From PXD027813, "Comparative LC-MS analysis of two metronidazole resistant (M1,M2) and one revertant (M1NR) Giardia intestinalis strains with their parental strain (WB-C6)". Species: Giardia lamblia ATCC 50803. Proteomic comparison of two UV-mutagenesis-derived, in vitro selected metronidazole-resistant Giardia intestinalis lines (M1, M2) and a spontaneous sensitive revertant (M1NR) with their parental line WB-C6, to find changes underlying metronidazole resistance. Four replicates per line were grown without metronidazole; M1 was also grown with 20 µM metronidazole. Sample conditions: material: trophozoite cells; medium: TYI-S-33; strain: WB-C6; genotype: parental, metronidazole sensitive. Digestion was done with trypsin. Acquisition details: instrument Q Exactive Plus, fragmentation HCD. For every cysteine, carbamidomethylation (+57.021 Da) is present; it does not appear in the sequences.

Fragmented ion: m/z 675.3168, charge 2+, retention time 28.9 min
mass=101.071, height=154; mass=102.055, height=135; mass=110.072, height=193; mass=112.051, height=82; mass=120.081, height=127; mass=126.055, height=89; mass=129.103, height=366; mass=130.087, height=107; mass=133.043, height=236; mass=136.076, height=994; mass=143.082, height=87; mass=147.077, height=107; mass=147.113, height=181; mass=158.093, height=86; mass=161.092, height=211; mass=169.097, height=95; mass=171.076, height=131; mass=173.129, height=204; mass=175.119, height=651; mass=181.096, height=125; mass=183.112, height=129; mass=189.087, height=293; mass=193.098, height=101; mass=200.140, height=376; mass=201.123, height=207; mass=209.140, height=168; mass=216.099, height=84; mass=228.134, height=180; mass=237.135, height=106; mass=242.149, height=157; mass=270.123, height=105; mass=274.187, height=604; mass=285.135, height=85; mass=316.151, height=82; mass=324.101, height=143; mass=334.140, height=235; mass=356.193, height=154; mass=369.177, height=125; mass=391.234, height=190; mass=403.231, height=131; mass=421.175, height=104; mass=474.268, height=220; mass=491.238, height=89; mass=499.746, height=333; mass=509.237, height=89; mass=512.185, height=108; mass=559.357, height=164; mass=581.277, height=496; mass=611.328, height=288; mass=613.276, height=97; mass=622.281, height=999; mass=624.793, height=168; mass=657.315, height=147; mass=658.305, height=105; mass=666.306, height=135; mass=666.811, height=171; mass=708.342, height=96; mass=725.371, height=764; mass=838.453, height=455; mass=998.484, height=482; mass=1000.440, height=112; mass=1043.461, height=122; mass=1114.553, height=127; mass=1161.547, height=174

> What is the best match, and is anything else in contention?
TSYCINHAEVR (99%)

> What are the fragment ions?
{"136.076": "immonium Y", "725.371": "y6", "175.119": "y1", "274.187": "y2", "581.277": "y9++", "998.484": "y8", "838.453": "y7", "200.140": "internal-IN-CO", "499.746": "y8++", "189.087": "b2", "611.328": "y5", "133.043": "immonium C(cam)", "334.140": "b3-H2O", "474.268": "y4", "161.092": "a2", "110.072": "immonium H", "228.134": "internal-IN", "1161.547": "y9", "666.811": "precursor-NH3++", "624.793": "y10++", "324.101": "internal-YC", "102.055": "immonium E", "666.306": "precursor-H2O++", "171.076": "b2-H2O", "403.231": "y3", "512.185": "b4", "708.342": "y6-NH3", "158.093": "y1-NH3"}